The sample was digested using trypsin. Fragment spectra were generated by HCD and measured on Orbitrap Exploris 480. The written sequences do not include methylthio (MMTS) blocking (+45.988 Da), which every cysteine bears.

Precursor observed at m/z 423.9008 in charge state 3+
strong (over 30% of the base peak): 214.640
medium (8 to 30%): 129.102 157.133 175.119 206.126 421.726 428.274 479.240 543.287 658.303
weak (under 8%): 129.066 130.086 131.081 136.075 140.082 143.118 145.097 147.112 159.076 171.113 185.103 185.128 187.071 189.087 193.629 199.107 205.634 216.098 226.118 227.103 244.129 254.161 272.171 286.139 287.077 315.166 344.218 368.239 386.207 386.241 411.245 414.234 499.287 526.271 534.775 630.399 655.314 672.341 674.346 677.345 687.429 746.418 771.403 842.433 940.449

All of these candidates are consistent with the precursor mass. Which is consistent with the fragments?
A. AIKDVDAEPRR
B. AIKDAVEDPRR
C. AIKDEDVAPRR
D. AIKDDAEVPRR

B. b and y ions matched in the spectrum: 8 for A, 11 for B, 9 for C and 8 for D.

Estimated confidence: almost certain, 99%
Peak annotations: 175.119 is y1, 428.274 is y3, 214.640 is y3 2+, 672.341 is y5, 771.403 is y6, 386.207 is y6 2+, 421.726 is y7 2+, 479.240 is y8 2+, 543.287 is y9 2+, 185.128 is b2, 499.287 is b5, 411.245 is y3-NH3, 206.126 is y3-NH3 2+, 526.271 is y4-NH3, 655.314 is y5-NH3, 940.449 is y8-NH3, 534.775 is y9-NH3 2+, 157.133 is a2, 143.118 is internal AV-CO, 159.076 is internal DA-CO, 171.113 is internal AV, 187.071 is internal DA, 244.129 is internal KD, 254.161 is internal PR, 286.139 is internal DAV, 315.166 is internal KDA, 414.234 is internal KDAV